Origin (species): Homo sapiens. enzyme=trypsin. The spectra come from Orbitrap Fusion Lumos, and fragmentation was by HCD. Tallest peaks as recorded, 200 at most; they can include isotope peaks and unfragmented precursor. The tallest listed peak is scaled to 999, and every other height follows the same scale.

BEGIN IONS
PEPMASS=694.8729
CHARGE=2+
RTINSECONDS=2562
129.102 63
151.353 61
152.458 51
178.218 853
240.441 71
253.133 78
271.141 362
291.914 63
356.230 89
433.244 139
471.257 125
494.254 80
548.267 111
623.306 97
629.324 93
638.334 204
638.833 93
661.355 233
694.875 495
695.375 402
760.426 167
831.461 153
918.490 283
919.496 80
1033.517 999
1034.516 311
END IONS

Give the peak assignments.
[(433.244, "y4"), (548.267, "y5 +D"), (661.355, "y6 +L"), (760.426, "y7 +V"), (831.461, "y8 +A"), (918.490, "y9 +S"), (1033.517, "y10 +D"), (638.334, "y11^2 +K(gg)"), (356.230, "b2 +LK(gg)"), (471.257, "b3 +D"), (629.324, "b5 +SA"), (129.102, "y1-H2O"), (694.875, "precursor^2"), (638.833, "y11^2+i"), (695.375, "precursor^2+i"), (919.496, "y9+i"), (1034.516, "y10+i")]

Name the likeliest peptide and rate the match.
LK(gg)DSAVLDQSAK
Confidence: almost certain, 99%
Also possible: none close

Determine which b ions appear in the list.
b2, b3 and b5.